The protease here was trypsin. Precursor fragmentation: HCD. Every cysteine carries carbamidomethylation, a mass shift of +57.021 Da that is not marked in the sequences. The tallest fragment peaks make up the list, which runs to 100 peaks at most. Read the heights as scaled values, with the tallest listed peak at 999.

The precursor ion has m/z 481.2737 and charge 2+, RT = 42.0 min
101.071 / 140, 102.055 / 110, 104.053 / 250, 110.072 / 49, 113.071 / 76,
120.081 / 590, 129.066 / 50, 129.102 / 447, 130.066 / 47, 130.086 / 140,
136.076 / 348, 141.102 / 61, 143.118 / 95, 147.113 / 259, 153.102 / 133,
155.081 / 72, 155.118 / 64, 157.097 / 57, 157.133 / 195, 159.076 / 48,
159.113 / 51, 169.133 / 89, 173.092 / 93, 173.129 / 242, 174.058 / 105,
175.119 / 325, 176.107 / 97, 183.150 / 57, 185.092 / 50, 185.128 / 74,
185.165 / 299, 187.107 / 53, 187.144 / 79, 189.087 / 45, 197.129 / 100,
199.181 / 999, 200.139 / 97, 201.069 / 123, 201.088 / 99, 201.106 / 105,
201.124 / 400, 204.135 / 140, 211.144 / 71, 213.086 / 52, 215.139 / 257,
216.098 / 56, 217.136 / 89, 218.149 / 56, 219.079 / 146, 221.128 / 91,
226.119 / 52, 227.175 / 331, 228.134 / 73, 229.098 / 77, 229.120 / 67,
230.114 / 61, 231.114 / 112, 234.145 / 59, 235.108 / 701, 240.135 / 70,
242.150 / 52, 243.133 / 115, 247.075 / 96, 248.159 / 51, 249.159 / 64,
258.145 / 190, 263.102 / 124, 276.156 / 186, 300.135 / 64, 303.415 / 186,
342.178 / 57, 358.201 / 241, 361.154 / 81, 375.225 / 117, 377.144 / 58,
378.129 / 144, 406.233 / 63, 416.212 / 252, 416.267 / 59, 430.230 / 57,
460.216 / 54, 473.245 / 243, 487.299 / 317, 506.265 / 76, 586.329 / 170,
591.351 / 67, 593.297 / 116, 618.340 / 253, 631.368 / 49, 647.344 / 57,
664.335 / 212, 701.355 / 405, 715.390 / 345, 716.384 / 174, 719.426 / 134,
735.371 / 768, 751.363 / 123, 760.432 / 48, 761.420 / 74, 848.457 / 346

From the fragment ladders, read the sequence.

The precursor at m/z 481.2737 with charge 2+ has a neutral mass of 960.533 Da.

y ladder (C-terminus first), start = water + proton (19.018):
y1 147.113: +128.095 = K
y2 276.156: +129.043 = E
y3 375.225: +99.069 = V
y4 506.265: +131.040 = M
y5 593.297: +87.032 = S
y6 664.335: +71.038 = A
y7 735.371: +71.036 = A
y8 848.457: +113.086 = L/I
Remainder from the last y ion to MH+: 113.08 = L/I

ILAASMVEK matches; calculated mass 960.531 Da. The mass differences alone cannot distinguish L from I.

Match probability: 0.99
Matched peaks: [(199.181, "a2"), (735.371, "y7"), (129.102, "y1-H2O"), (848.457, "y8"), (227.175, "b2"), (147.113, "y1"), (104.053, "immonium M"), (358.201, "y3-NH3"), (664.335, "y6"), (258.145, "y2-H2O"), (276.156, "y2"), (130.086, "y1-NH3"), (375.225, "y3"), (593.297, "y5"), (102.055, "immonium E"), (361.154, "AASM internal"), (506.265, "y4"), (230.114, "AAS internal")]